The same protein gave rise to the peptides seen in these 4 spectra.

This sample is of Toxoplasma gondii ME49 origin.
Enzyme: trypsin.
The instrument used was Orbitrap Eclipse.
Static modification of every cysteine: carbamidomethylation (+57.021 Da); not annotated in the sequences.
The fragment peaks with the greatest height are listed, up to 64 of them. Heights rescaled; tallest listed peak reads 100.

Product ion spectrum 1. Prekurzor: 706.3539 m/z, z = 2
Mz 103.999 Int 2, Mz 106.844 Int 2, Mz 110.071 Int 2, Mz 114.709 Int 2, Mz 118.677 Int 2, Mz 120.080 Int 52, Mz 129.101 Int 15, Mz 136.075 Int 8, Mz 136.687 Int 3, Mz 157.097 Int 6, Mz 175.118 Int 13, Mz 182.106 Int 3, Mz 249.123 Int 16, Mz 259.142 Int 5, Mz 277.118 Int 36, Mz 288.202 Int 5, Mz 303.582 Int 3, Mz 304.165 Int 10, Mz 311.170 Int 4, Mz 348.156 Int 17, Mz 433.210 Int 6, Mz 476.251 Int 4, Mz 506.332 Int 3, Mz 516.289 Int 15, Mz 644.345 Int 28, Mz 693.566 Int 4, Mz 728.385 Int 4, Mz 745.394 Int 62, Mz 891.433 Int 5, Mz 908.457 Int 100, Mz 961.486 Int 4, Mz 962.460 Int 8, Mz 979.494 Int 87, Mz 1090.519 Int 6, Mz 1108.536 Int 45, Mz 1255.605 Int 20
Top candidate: GVFEAYTQNNLR
Match confidence: 0.99
Peak annotations:
Mz 103.999 Int 2 <unassigned>, Mz 106.844 Int 2 <unassigned>, Mz 110.071 Int 2 <unassigned>, Mz 114.709 Int 2 <unassigned>, Mz 118.677 Int 2 <unassigned>, Mz 120.080 Int 52 <F immonium>, Mz 129.101 Int 15 <a2>, Mz 136.075 Int 8 <Y immonium>, Mz 136.687 Int 3 <unassigned>, Mz 157.097 Int 6 <b2>, Mz 175.118 Int 13 <y1>, Mz 182.106 Int 3 <unassigned>, Mz 249.123 Int 16 <FE-CO internal>, Mz 259.142 Int 5 <unassigned>, Mz 277.118 Int 36 <FE internal>, Mz 288.202 Int 5 <y2>, Mz 303.582 Int 3 <unassigned>, Mz 304.165 Int 10 <b3>, Mz 311.170 Int 4 <unassigned>, Mz 348.156 Int 17 <FEA internal>, Mz 433.210 Int 6 <b4>, Mz 476.251 Int 4 <unassigned>, Mz 506.332 Int 3 <unassigned>, Mz 516.289 Int 15 <y4>, Mz 644.345 Int 28 <y5>, Mz 693.566 Int 4 <unassigned>, Mz 728.385 Int 4 <unassigned>, Mz 745.394 Int 62 <y6>, Mz 891.433 Int 5 <y7-NH3>, Mz 908.457 Int 100 <y7>, Mz 961.486 Int 4 <y8-H2O>, Mz 962.460 Int 8 <y8-NH3>, Mz 979.494 Int 87 <y8>, Mz 1090.519 Int 6 <y9-H2O>, Mz 1108.536 Int 45 <y9>, Mz 1255.605 Int 20 <y10>

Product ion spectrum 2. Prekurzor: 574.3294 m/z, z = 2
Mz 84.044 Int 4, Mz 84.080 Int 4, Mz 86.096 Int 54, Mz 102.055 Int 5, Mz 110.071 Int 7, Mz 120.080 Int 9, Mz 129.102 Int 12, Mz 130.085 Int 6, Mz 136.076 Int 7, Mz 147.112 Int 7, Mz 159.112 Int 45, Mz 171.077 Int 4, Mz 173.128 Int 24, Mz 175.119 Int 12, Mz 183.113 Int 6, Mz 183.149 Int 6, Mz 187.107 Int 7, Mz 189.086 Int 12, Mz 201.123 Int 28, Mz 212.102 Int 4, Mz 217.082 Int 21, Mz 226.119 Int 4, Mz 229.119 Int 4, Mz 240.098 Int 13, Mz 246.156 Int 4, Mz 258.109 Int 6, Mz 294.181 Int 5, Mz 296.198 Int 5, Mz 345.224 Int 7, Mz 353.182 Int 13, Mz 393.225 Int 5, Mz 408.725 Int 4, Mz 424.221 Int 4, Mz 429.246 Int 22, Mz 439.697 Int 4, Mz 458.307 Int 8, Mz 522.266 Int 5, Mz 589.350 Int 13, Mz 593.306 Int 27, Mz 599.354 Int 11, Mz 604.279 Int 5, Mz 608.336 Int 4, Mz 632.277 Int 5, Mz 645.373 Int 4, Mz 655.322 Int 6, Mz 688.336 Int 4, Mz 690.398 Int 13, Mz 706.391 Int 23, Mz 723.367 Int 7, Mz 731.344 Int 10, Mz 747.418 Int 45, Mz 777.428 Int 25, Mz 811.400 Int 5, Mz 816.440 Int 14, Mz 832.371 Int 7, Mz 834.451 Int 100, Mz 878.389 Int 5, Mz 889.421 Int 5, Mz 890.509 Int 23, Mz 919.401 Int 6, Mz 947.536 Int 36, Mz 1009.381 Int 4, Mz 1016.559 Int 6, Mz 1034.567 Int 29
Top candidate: LSLSGTMIVAR
Match confidence: 0.99
Peak annotations:
Mz 84.044 Int 4 <unassigned>, Mz 84.080 Int 4 <unassigned>, Mz 86.096 Int 54 <L/I immonium>, Mz 102.055 Int 5 <unassigned>, Mz 110.071 Int 7 <unassigned>, Mz 120.080 Int 9 <unassigned>, Mz 129.102 Int 12 <unassigned>, Mz 130.085 Int 6 <unassigned>, Mz 136.076 Int 7 <unassigned>, Mz 147.112 Int 7 <unassigned>, Mz 159.112 Int 45 <unassigned>, Mz 171.077 Int 4 <unassigned>, Mz 173.128 Int 24 <a2>, Mz 175.119 Int 12 <y1>, Mz 183.113 Int 6 <b2-H2O>, Mz 183.149 Int 6 <unassigned>, Mz 187.107 Int 7 <unassigned>, Mz 189.086 Int 12 <unassigned>, Mz 201.123 Int 28 <b2>, Mz 212.102 Int 4 <unassigned>, Mz 217.082 Int 21 <unassigned>, Mz 226.119 Int 4 <unassigned>, Mz 229.119 Int 4 <unassigned>, Mz 240.098 Int 13 <unassigned>, Mz 246.156 Int 4 <y2>, Mz 258.109 Int 6 <unassigned>, Mz 294.181 Int 5 <unassigned>, Mz 296.198 Int 5 <b3-H2O>, Mz 345.224 Int 7 <y3>, Mz 353.182 Int 13 <unassigned>, Mz 393.225 Int 5 <unassigned>, Mz 408.725 Int 4 <y8-H2O(2+)>, Mz 424.221 Int 4 <unassigned>, Mz 429.246 Int 22 <unassigned>, Mz 439.697 Int 4 <unassigned>, Mz 458.307 Int 8 <y4>, Mz 522.266 Int 5 <unassigned>, Mz 589.350 Int 13 <y5>, Mz 593.306 Int 27 <unassigned>, Mz 599.354 Int 11 <unassigned>, Mz 604.279 Int 5 <unassigned>, Mz 608.336 Int 4 <unassigned>, Mz 632.277 Int 5 <unassigned>, Mz 645.373 Int 4 <unassigned>, Mz 655.322 Int 6 <unassigned>, Mz 688.336 Int 4 <unassigned>, Mz 690.398 Int 13 <y6>, Mz 706.391 Int 23 <unassigned>, Mz 723.367 Int 7 <unassigned>, Mz 731.344 Int 10 <unassigned>, Mz 747.418 Int 45 <y7>, Mz 777.428 Int 25 <unassigned>, Mz 811.400 Int 5 <unassigned>, Mz 816.440 Int 14 <y8-H2O>, Mz 832.371 Int 7 <unassigned>, Mz 834.451 Int 100 <y8>, Mz 878.389 Int 5 <unassigned>, Mz 889.421 Int 5 <unassigned>, Mz 890.509 Int 23 <unassigned>, Mz 919.401 Int 6 <unassigned>, Mz 947.536 Int 36 <y9>, Mz 1009.381 Int 4 <unassigned>, Mz 1016.559 Int 6 <y10-H2O>, Mz 1034.567 Int 29 <y10>

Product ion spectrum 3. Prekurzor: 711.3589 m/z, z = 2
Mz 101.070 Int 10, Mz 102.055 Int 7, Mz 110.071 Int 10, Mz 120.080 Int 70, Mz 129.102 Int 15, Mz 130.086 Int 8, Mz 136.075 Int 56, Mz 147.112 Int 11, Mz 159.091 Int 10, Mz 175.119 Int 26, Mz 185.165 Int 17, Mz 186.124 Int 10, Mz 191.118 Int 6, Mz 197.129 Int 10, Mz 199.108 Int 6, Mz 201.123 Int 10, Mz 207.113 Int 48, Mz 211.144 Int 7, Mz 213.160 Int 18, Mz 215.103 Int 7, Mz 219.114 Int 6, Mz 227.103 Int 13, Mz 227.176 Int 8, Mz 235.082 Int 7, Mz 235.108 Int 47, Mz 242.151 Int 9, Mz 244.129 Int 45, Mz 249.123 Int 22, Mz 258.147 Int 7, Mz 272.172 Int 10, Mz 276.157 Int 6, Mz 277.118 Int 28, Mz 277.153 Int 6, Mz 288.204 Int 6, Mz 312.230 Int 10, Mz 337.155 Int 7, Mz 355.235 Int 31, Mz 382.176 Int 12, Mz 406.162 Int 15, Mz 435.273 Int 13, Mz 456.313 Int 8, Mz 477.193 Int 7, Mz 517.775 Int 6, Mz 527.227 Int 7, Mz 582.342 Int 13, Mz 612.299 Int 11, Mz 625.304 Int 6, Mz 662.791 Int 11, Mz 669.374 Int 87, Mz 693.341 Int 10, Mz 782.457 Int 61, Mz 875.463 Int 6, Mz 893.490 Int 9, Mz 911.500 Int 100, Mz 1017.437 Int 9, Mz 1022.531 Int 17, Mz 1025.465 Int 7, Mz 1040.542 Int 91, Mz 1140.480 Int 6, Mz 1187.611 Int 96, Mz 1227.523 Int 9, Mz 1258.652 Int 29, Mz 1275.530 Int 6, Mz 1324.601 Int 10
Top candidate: YAFEEISFFLR
Match confidence: 0.99
Peak annotations:
Mz 101.070 Int 10 <unassigned>, Mz 102.055 Int 7 <E immonium>, Mz 110.071 Int 10 <unassigned>, Mz 120.080 Int 70 <F immonium>, Mz 129.102 Int 15 <unassigned>, Mz 130.086 Int 8 <unassigned>, Mz 136.075 Int 56 <Y immonium>, Mz 147.112 Int 11 <unassigned>, Mz 159.091 Int 10 <unassigned>, Mz 175.119 Int 26 <y1>, Mz 185.165 Int 17 <unassigned>, Mz 186.124 Int 10 <unassigned>, Mz 191.118 Int 6 <AF-CO internal>, Mz 197.129 Int 10 <unassigned>, Mz 199.108 Int 6 <unassigned>, Mz 201.123 Int 10 <IS internal>, Mz 207.113 Int 48 <a2>, Mz 211.144 Int 7 <unassigned>, Mz 213.160 Int 18 <unassigned>, Mz 215.103 Int 7 <unassigned>, Mz 219.114 Int 6 <AF internal>, Mz 227.103 Int 13 <unassigned>, Mz 227.176 Int 8 <unassigned>, Mz 235.082 Int 7 <unassigned>, Mz 235.108 Int 47 <b2>, Mz 242.151 Int 9 <unassigned>, Mz 244.129 Int 45 <unassigned>, Mz 249.123 Int 22 <FE-CO internal>, Mz 258.147 Int 7 <unassigned>, Mz 272.172 Int 10 <unassigned>, Mz 276.157 Int 6 <unassigned>, Mz 277.118 Int 28 <FE internal>, Mz 277.153 Int 6 <unassigned>, Mz 288.204 Int 6 <y2>, Mz 312.230 Int 10 <unassigned>, Mz 337.155 Int 7 <unassigned>, Mz 355.235 Int 31 <unassigned>, Mz 382.176 Int 12 <b3>, Mz 406.162 Int 15 <FEE internal>, Mz 435.273 Int 13 <y3>, Mz 456.313 Int 8 <unassigned>, Mz 477.193 Int 7 <unassigned>, Mz 517.775 Int 6 <unassigned>, Mz 527.227 Int 7 <unassigned>, Mz 582.342 Int 13 <y4>, Mz 612.299 Int 11 <unassigned>, Mz 625.304 Int 6 <unassigned>, Mz 662.791 Int 11 <unassigned>, Mz 669.374 Int 87 <y5>, Mz 693.341 Int 10 <unassigned>, Mz 782.457 Int 61 <y6>, Mz 875.463 Int 6 <unassigned>, Mz 893.490 Int 9 <y7-H2O>, Mz 911.500 Int 100 <y7>, Mz 1017.437 Int 9 <unassigned>, Mz 1022.531 Int 17 <y8-H2O>, Mz 1025.465 Int 7 <unassigned>, Mz 1040.542 Int 91 <y8>, Mz 1140.480 Int 6 <unassigned>, Mz 1187.611 Int 96 <y9>, Mz 1227.523 Int 9 <unassigned>, Mz 1258.652 Int 29 <y10>, Mz 1275.530 Int 6 <unassigned>, Mz 1324.601 Int 10 <unassigned>

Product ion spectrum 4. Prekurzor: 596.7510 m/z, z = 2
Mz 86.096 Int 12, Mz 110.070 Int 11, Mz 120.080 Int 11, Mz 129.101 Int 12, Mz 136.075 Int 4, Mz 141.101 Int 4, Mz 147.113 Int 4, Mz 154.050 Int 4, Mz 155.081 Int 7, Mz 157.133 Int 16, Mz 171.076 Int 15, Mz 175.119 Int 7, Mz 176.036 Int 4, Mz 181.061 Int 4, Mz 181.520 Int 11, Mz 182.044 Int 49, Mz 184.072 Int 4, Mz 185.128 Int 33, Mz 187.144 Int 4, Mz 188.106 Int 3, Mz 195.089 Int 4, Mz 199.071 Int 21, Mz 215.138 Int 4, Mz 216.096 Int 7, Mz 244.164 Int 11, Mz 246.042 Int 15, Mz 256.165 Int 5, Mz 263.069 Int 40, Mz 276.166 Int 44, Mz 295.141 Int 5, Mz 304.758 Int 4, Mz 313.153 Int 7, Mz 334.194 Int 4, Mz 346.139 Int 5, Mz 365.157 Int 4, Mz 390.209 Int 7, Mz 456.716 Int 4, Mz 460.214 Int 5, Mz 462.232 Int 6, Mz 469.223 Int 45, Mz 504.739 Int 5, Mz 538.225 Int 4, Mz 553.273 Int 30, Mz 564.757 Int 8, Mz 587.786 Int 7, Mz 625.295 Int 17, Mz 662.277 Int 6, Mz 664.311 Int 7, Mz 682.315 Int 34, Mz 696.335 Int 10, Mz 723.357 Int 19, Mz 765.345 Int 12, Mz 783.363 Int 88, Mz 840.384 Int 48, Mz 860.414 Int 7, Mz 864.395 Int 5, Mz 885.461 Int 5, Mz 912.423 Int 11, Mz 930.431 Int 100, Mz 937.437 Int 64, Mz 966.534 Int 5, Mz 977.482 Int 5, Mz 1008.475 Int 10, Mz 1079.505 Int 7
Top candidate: DM[Oxidation]FTEYNTR
Match confidence: 0.99
Peak annotations:
Mz 86.096 Int 12 <unassigned>, Mz 110.070 Int 11 <unassigned>, Mz 120.080 Int 11 <F immonium>, Mz 129.101 Int 12 <unassigned>, Mz 136.075 Int 4 <Y immonium>, Mz 141.101 Int 4 <unassigned>, Mz 147.113 Int 4 <unassigned>, Mz 154.050 Int 4 <unassigned>, Mz 155.081 Int 7 <unassigned>, Mz 157.133 Int 16 <unassigned>, Mz 171.076 Int 15 <unassigned>, Mz 175.119 Int 7 <y1>, Mz 176.036 Int 4 <unassigned>, Mz 181.061 Int 4 <unassigned>, Mz 181.520 Int 11 <unassigned>, Mz 182.044 Int 49 <unassigned>, Mz 184.072 Int 4 <unassigned>, Mz 185.128 Int 33 <unassigned>, Mz 187.144 Int 4 <unassigned>, Mz 188.106 Int 3 <unassigned>, Mz 195.089 Int 4 <unassigned>, Mz 199.071 Int 21 <b2-CH4SO>, Mz 215.138 Int 4 <unassigned>, Mz 216.096 Int 7 <NT internal>, Mz 244.164 Int 11 <unassigned>, Mz 246.042 Int 15 <unassigned>, Mz 256.165 Int 5 <unassigned>, Mz 263.069 Int 40 <b2>, Mz 276.166 Int 44 <y2>, Mz 295.141 Int 5 <unassigned>, Mz 304.758 Int 4 <unassigned>, Mz 313.153 Int 7 <unassigned>, Mz 334.194 Int 4 <unassigned>, Mz 346.139 Int 5 <b3-CH4SO>, Mz 365.157 Int 4 <unassigned>, Mz 390.209 Int 7 <y3>, Mz 456.716 Int 4 <y7-H2O(2+)>, Mz 460.214 Int 5 <unassigned>, Mz 462.232 Int 6 <unassigned>, Mz 469.223 Int 45 <unassigned>, Mz 504.739 Int 5 <unassigned>, Mz 538.225 Int 4 <unassigned>, Mz 553.273 Int 30 <y4>, Mz 564.757 Int 8 <unassigned>, Mz 587.786 Int 7 <unassigned>, Mz 625.295 Int 17 <unassigned>, Mz 662.277 Int 6 <unassigned>, Mz 664.311 Int 7 <y5-H2O>, Mz 682.315 Int 34 <y5>, Mz 696.335 Int 10 <unassigned>, Mz 723.357 Int 19 <unassigned>, Mz 765.345 Int 12 <y6-H2O>, Mz 783.363 Int 88 <y6>, Mz 840.384 Int 48 <unassigned>, Mz 860.414 Int 7 <unassigned>, Mz 864.395 Int 5 <unassigned>, Mz 885.461 Int 5 <unassigned>, Mz 912.423 Int 11 <y7-H2O>, Mz 930.431 Int 100 <y7>, Mz 937.437 Int 64 <unassigned>, Mz 966.534 Int 5 <unassigned>, Mz 977.482 Int 5 <unassigned>, Mz 1008.475 Int 10 <unassigned>, Mz 1079.505 Int 7 <unassigned>
Further peaks fit a co-eluting peptide: LAAPGSAYADTR, 2+, precursor 596.80. Ions: b2 (185.13); b3 (256.17); y4 (462.23); y5 (625.30); y6 (696.34); y8 (840.38); y9 (937.44); y10 (1008.48); y11 (1079.51)

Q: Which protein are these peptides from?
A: Fumarate hydratase (TGME49_267330, S8EVV6).

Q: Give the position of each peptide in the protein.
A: YAFEEISFFLR (283-293), GVFEAYTQNNLR (364-375), DMFTEYNTR (383-391), LSLSGTMIVAR (619-629).

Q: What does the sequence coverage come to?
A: covered=43; length=776 residues; coverage=6%